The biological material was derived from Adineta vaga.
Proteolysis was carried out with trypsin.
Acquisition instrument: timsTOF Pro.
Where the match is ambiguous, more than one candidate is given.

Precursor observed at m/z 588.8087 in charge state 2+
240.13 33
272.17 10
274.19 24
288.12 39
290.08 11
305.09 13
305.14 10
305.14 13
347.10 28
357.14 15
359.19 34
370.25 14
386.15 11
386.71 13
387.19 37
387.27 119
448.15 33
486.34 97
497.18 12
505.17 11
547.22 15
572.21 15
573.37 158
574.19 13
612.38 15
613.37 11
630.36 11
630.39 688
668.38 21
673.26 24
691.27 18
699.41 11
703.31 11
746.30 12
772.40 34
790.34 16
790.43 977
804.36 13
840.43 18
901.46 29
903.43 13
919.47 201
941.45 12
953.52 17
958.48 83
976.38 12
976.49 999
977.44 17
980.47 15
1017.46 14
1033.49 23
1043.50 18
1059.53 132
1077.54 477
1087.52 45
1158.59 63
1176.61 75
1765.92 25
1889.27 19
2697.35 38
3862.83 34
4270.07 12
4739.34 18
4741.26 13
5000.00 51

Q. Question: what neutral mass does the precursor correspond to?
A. 1175.603 Da, from (m/z − 1.00728) × 2.

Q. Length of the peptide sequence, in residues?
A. A total of 11 residues.

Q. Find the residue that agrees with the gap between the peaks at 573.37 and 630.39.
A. Delta = 57.02; match: glycine (G) (residue mass 57.02).

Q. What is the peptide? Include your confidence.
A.
1. VTGEC[Carbamidomethyl]GSVLVR 0.99

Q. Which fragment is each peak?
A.
ion	m/z
b(3)-H2O	240.13
y(2)	274.19
int TGE	288.12
int EC[Carbamidomethyl]	290.08
int C[Carbamidomethyl]GS	305.09
int GEC[Carbamidomethyl]	347.10
a(4)	359.19
y(3)-NH3	370.25
y(7)-H2O^2	386.71
b(4)	387.19
y(3)	387.27
int TGEC[Carbamidomethyl]	448.15
y(4)	486.34
b(5)	547.22
y(5)	573.37
y(6)-H2O	612.38
y(6)-NH3	613.37
y(6)	630.39
b(7)-H2O	673.26
b(7)	691.27
b(8)	790.34
y(7)	790.43
y(8)-H2O	901.46
b(9)	903.43
y(8)	919.47
y(9)-H2O	958.48
y(9)	976.49
y(10)-H2O	1059.53
y(10)	1077.54
parent	1176.61

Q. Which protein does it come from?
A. Small ribosomal subunit protein uS5 (XAT740_LOCUS31026, A0A815GNE5, Adineta ricciae), residues 191 to 201 (shared; other genes: 10).

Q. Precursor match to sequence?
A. We calculate m/z 588.8057, so the error is +5.1 ppm.

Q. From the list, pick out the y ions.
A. y2, y3, y4, y5, y6, y7, y8, y9 and y10.